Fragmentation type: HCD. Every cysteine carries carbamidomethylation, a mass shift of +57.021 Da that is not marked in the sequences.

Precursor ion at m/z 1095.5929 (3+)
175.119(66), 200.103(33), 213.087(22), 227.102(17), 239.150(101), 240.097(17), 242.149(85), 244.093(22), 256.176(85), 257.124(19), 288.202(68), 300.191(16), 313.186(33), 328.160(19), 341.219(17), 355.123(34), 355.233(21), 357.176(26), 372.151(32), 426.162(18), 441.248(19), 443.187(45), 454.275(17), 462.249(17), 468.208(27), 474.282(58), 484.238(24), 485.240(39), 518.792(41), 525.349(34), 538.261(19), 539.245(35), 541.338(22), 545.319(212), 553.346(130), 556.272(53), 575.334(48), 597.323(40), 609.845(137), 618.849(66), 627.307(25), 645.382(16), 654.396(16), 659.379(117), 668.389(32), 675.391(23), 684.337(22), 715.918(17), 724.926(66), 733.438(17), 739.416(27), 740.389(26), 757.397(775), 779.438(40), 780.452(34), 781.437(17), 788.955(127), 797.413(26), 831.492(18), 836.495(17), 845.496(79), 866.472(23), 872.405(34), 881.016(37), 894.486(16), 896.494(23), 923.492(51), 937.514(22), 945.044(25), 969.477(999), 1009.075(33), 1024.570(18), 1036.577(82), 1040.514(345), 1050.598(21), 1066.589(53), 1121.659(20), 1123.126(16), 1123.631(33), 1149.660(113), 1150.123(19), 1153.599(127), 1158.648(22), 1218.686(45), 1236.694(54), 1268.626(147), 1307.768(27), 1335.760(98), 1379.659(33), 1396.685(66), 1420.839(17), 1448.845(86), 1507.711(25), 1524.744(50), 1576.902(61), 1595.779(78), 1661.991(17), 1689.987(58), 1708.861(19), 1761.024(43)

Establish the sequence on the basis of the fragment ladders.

The precursor ion at m/z 1095.5929 carries charge 3+, so its neutral mass is 3283.757 Da.

From the C-terminus, the y series, with water plus one proton (19.018) as its origin:
y1 175.119: +156.101 = R
y2 288.202: +113.083 = L/I
y3 474.282: +186.080 = W
y4 545.319: +71.037 = A
y6 757.397: +212.078 = a gap, perhaps D + P
y8 969.477: +212.080 = a gap, perhaps D + P
y9 1040.514: +71.037 = A
y10 1153.599: +113.085 = L/I
y11 1268.626: +115.027 = D
y12 1396.685: +128.059 = Q
y13 1524.744: +128.059 = Q
y14 1595.779: +71.035 = A
y15 1708.861: +113.082 = L/I
From the end of the y ladder to the whole peptide (MH+): 1575.90 = residues not identified by this step

b ladder, starting at 1.007 for a proton, read from the N-terminus:
b2 256.176: +255.169 = a gap, perhaps R + V
b(n) 553.346: +297.170 = residues not identified by this step
b(n) 779.438: +226.092 = a gap, perhaps E + P
b(n) 866.472: +87.034 = S
b(n) 923.492: +57.020 = G
b(n) 1036.577: +113.085 = L/I
b(n) 1149.660: +113.083 = L/I
b(n) 1236.694: +87.034 = S
b(n) 1335.760: +99.066 = V
b(n) 1448.845: +113.085 = L/I
b(n) 1576.902: +128.057 = Q
b(n) 1689.987: +113.085 = L/I
b(n) 1761.024: +71.037 = A

Sequence with mass gaps: <255.169><297.170><226.092>SGLLSVLQLAQQDLA<212.080><212.078>AWLR. I and L are not distinguished.

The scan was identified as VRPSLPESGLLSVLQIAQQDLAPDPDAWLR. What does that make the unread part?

VR accounts for the 255.169 gap (calc. 255.170).
PSL accounts for the 297.170 gap (calc. 297.169).
PE accounts for the 226.092 gap (calc. 226.095).
PD accounts for the 212.080 gap (calc. 212.080).
PD accounts for the 212.078 gap (calc. 212.080).
Total: 3283.756 Da calculated, 3283.757 Da from the precursor.

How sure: 0.99
What each peak is: 175.119 = y1 | 200.103 = internal-AQ | 213.087 = internal-PD | 227.102 = internal-PE | 239.150 = b2-NH3 | 242.149 = internal-LQ | 244.093 = internal-QD | 256.176 = b2 | 257.124 = internal-QQ | 288.202 = y2 | 300.191 = internal-LSV | 313.186 = internal-QIA | 328.160 = internal-AQQ | 341.219 = internal-VLQ | 355.233 = internal-LQI | 357.176 = internal-QDL | 372.151 = internal-QQD | 441.248 = internal-QIAQ | 443.187 = internal-AQQD | 454.275 = internal-RPSL | 462.249 = b9^2 | 474.282 = y3 | 484.238 = internal-PESGL | 485.240 = y8^2 | 518.792 = b10^2 | 525.349 = a5 | 545.319 = y4 | 553.346 = b5 | 575.334 = b11^2 | 597.323 = internal-PESGLL | 609.845 = b12-H2O^2 | 618.849 = b12^2 | 659.379 = b13-H2O^2 | 668.389 = b13^2 | 715.918 = b14-H2O^2 | 724.926 = b14^2 | 757.397 = y6 | 779.438 = b7 | 788.955 = b15^2 | 836.495 = b16-H2O^2 | 845.496 = b16^2 | 866.472 = b8 | 881.016 = b17^2 | 923.492 = b9 | 945.044 = b18^2 | 969.477 = y8 | 1009.075 = b19^2 | 1036.577 = b10 | 1040.514 = y9 | 1066.589 = b20^2 | 1121.659 = a11 | 1123.126 = b21^2 | 1123.631 = b21^2+i | 1149.660 = b11 | 1153.599 = y10 | 1158.648 = b22^2 | 1218.686 = b12-H2O | 1236.694 = b12 | 1268.626 = y11 | 1307.768 = a13 | 1335.760 = b13 | 1379.659 = y12-NH3 | 1396.685 = y12 | 1448.845 = b14 | 1507.711 = y13-NH3 | 1524.744 = y13 | 1576.902 = b15 | 1595.779 = y14 | 1661.991 = a16 | 1689.987 = b16 | 1708.861 = y15 | 1761.024 = b17